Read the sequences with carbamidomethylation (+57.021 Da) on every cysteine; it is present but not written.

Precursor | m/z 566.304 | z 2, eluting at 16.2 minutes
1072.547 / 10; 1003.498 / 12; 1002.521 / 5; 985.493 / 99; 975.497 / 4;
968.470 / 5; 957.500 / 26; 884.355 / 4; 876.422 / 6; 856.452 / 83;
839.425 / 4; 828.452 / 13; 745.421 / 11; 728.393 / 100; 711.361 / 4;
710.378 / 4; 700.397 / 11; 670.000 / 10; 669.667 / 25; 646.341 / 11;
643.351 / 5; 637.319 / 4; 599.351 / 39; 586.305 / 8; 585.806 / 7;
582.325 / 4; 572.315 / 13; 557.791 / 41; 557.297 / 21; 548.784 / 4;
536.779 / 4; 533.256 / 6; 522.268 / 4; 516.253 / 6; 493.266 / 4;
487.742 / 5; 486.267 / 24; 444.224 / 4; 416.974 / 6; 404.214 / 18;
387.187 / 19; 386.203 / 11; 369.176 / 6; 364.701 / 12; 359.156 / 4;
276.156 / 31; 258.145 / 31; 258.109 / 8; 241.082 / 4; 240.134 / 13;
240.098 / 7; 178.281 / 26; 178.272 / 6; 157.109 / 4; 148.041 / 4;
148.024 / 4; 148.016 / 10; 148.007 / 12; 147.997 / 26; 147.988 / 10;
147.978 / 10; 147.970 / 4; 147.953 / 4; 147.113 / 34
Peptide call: RVTELEQEK
Conf.: 99%
Competing matches: n/a
Mods: none | Molecular formula: C47H82N14O18 | Calculated mass: 1130.5932 Da | Bond coverage: 6 of 8 | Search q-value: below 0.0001
Fragment assignments:
147.113 → y1
276.156 → y2
404.214 → y3
533.256 → y4
646.341 → y5
975.497 → y8
486.267 → b4
599.351 → b5
728.393 → b6
364.701 → b6 2+
856.452 → b7
985.493 → b8
258.145 → y2-H2O
386.203 → y3-H2O
387.187 → y3-NH3
582.325 → b5-NH3
710.378 → b6-H2O
711.361 → b6-NH3
839.425 → b7-NH3
968.470 → b8-NH3
700.397 → a6
828.452 → a7
957.500 → a8
557.297 → prec-H2O 2+
557.791 → prec-NH3 2+
240.098 → EQ-H2O internal
258.109 → EQ internal

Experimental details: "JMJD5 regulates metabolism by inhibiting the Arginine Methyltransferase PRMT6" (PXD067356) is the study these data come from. The study's record names Homo sapiens and Mus musculus. The sample: genotype: JMJD5 catalytically dead mutant. Proteins were cut into peptides with trypsin. Fragmentation: HCD; instrument: Orbitrap Fusion Lumos.